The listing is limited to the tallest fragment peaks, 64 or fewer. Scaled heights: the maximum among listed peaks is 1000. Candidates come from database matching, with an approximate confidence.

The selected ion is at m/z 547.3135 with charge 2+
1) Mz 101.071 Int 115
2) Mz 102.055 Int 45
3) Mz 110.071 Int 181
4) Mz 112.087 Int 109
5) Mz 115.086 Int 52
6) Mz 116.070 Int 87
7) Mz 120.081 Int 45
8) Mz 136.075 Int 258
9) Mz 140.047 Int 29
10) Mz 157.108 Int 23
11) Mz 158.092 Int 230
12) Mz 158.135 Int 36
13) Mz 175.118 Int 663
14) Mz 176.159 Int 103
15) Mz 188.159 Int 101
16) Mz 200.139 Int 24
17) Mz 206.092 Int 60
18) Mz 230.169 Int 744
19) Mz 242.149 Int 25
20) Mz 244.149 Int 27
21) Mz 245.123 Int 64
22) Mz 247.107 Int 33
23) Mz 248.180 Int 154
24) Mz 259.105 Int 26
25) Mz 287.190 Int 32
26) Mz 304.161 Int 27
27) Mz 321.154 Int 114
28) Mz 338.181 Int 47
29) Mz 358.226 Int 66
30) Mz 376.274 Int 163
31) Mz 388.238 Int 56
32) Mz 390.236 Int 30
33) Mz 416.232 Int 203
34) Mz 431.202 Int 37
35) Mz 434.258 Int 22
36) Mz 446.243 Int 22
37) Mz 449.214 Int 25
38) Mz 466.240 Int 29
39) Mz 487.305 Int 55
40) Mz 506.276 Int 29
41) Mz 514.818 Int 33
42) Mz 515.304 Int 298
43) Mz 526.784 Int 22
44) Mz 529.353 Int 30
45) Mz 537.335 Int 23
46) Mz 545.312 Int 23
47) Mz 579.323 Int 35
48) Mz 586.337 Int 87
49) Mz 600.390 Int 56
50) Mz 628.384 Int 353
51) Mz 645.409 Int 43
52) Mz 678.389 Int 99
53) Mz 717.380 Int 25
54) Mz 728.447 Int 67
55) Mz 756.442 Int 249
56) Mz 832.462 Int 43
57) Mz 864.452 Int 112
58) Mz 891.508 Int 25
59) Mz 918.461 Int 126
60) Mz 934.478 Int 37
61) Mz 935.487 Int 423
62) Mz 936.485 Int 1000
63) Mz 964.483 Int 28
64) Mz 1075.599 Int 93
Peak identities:
175.118 → y1 +R
338.181 → y2 +Y
466.240 → y3 +Q
579.323 → y4 +L
678.389 → y5 +V
287.190 → b1 +[+229.1629]-G
416.232 → b2 +E
515.304 → b3 +V
628.384 → b4 +L
756.442 → b5 +Q
157.108 → y1-H2O
158.092 → y1-NH3
321.154 → y2-NH3
449.214 → y3-NH3
388.238 → a2
487.305 → a3
600.390 → a4
728.447 → a5
101.071 → Q immonium
102.055 → E immonium
112.087 → R-NH3 immonium
136.075 → Y immonium
230.169 → whole tag
Sequences that fit:
  [+229.1629]-GEVLQYR | 0.99
Mods: a TMT 6/10/11-plex tag on the N-terminus
Theoretical neutral mass: 1092.6130 Da
Precursor mass error: -0.5 ppm
Explained intensity: 52%
Cleavages seen: 6 of 6
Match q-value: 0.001
Protein's organism: Nematostella vectensis
Order taken from the database: none

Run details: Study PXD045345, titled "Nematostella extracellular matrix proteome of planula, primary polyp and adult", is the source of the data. The origin of the sample is Nematostella vectensis. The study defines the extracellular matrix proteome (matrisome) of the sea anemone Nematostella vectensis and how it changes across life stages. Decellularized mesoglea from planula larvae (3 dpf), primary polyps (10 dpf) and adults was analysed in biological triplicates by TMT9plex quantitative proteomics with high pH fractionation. Recorded for this sample: material: decellularized mesoglea (extracellular matrix). Digested with trypsin. The spectra were recorded on Q Exactive.